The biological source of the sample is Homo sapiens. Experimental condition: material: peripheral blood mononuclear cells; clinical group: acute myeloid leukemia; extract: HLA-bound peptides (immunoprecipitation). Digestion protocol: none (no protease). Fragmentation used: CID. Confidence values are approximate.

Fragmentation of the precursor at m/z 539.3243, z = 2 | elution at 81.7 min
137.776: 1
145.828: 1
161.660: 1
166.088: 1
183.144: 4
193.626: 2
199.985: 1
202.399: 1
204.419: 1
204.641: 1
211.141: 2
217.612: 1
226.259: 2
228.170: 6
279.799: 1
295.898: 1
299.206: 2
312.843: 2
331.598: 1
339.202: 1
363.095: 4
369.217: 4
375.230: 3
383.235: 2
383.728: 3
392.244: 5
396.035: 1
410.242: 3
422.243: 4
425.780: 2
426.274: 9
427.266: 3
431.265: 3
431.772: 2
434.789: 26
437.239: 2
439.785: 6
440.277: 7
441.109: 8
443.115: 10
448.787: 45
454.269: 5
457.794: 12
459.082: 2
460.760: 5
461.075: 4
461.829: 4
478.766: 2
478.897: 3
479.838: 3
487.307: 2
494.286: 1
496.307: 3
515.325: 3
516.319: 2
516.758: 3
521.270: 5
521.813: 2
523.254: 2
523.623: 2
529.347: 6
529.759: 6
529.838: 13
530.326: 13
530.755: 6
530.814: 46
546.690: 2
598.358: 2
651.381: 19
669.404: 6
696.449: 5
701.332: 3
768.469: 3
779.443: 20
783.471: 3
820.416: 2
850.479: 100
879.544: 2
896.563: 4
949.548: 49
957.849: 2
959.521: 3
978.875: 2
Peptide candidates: {"KVAQLRSLY": 0.99}
Theoretical neutral mass: 1076.6342 Da
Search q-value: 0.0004
Protein: pre-rRNA 2'-O-ribose RNA methyltransferase FTSJ3 (FTSJ3, Q8IY81)
Position in protein: 778-786
Precursor neutral mass: 1076.634 Da
Peaks accounted for:
b2-NH3	211.141
b2	228.170
b3	299.206
b7-H2O^2+	383.235
b7-NH3^2+	383.728
b7^2+	392.244
b4-NH3	410.242
b4	427.266
b8-H2O^2+	439.785
b8-NH3^2+	440.277
b8^2+	448.787
y4-NH3	521.270
precursor-H2O^2+	530.326
precursor-NH3^2+	530.814
y5	651.381
b6	696.449
y6	779.443
b7	783.471
y7	850.479
b8-NH3	879.544
b8	896.563
y8	949.548